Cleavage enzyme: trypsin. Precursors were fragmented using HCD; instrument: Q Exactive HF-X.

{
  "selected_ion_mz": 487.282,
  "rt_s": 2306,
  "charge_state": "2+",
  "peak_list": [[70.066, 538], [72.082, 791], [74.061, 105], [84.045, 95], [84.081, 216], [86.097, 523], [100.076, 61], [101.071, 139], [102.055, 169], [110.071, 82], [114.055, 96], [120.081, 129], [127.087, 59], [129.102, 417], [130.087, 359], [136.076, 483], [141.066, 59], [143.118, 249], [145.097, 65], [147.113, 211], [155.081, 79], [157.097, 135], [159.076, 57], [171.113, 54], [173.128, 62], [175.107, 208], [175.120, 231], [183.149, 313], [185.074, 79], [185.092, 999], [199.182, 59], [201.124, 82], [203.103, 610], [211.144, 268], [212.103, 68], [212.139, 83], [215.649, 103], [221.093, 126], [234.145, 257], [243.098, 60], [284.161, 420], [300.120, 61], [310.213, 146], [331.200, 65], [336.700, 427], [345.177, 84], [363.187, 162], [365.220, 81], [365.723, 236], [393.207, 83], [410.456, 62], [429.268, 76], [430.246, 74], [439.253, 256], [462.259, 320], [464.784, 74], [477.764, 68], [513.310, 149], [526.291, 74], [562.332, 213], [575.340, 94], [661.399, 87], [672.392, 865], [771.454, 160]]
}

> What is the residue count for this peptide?
It contains 9 residues.

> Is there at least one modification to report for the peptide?
No, none to report.

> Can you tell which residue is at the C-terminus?
K (lysine).

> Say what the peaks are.
y(1) at 147.113 | y(2) at 234.145 | y(3) at 363.187 | y(4) at 462.259 | y(5) at 575.340 | y(6) at 672.392 | y(6)²⁺ at 336.700 | y(7) at 771.454 | b(2) at 203.103 | y(1)-H2O at 129.102 | y(1)-NH3 at 130.087 | y(3)-H2O at 345.177 | b(2)-H2O at 185.092 | b(3)-H2O at 284.161 | a(1) at 74.061 | a(2) at 175.107 | int TV-CO at 173.128 | int PI-CO at 183.149 | int TV at 201.124 | int PI at 211.144 | int VPI at 310.213 | int PIVE at 439.253 | int PIVES at 526.291 | P immonium at 70.066 | V immonium at 72.082 | E-H2O immonium at 84.045 | K-NH3 immonium at 84.081 | L/I immonium at 86.097 | E immonium at 102.055

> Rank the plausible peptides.
#1 TTVPIVESK, near certain

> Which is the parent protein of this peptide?
THO complex subunit 2 (Thoc2, B1AZI6), residues 1344 to 1352.

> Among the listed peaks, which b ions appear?
b2.

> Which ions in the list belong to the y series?
y1, y2, y3, y4, y5, y6 and y7.

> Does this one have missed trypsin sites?
No missed sites.